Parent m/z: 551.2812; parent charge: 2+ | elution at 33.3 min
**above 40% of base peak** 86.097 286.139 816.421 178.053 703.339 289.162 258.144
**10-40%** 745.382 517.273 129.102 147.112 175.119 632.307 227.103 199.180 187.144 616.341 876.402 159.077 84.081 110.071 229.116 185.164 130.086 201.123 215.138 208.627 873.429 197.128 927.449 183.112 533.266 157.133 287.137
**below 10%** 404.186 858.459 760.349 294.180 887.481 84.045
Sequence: VE[Carbamidomethyl]IADIDNR [40%]; alternatively [Carbamidomethyl]-VEIADIDNR [35%]
The fragments leave the site open.
Peaks accounted for (first sequence):
m/z 86.10: imm. L/I
m/z 175.12: y1
m/z 201.12: internal DI-CO
m/z 229.12: internal DI
m/z 258.14: a2
m/z 286.14: b2
m/z 289.16: y2
m/z 404.19: y3
m/z 517.27: y4
m/z 632.31: y5
m/z 703.34: y6
m/z 816.42: y7
m/z 927.45: b8

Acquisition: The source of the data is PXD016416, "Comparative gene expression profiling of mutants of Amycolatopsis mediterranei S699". Species: Amycolatopsis mediterranei S699. Recorded for this sample: material: cells. For digestion, trypsin was used. For these measurements the instrument was Q Exactive.